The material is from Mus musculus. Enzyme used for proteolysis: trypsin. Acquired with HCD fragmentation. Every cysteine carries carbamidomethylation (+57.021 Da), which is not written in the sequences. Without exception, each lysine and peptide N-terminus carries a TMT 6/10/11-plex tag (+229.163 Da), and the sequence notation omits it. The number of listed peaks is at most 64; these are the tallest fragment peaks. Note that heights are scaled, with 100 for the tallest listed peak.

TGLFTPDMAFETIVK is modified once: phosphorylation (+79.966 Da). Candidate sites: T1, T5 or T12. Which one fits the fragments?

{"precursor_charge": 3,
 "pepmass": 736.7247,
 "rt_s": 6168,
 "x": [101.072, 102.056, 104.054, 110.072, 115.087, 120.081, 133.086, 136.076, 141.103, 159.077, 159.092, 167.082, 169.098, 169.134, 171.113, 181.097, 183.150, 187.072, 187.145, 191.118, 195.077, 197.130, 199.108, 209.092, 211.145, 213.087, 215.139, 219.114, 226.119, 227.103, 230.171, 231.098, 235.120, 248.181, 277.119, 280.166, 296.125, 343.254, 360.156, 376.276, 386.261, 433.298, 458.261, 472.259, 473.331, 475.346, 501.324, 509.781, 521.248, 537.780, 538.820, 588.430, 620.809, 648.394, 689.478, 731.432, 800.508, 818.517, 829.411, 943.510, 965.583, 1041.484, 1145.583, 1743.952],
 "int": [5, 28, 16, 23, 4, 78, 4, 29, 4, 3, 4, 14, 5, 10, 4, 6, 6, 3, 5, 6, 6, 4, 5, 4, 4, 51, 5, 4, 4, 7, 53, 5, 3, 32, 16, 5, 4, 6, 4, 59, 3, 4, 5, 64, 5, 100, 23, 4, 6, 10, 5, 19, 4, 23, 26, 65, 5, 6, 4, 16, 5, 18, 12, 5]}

The site of modification is T5; the peptide is TGLFT[+79.9663]PDMAFETIVK. The evidence from b3 at 501.324 and b4 at 648.394 fits T5 and not T1. Take y4 at 689.478, y5 at 818.517 and b7 at 1041.484: this evidence fits T5 and not T12.

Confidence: 0.99
Fragment ions: y1 +K = 376.276, y2 +V = 475.346, y3 +I = 588.430, y4 +T = 689.478, y5 +E = 818.517, y6 +F = 965.583, b3 +TGL = 501.324, b4 +F = 648.394, b5 +T[+79.9663] = 829.411, b7 +PD = 1041.484, y5-H2O = 800.508, b5-H3PO4 = 731.432, b7-H3PO4 = 943.510, b9-H3PO4 = 1145.583, a3 = 473.331, internal GL = 171.113, internal TI-CO = 187.145, internal AF-CO = 191.118, internal TI-H2O = 197.130, internal PD = 213.087, internal TI = 215.139, internal AF = 219.114, internal ET = 231.098, internal FE = 277.119, imm E = 102.056, imm M = 104.054, imm F = 120.081, cleaved tag = 230.171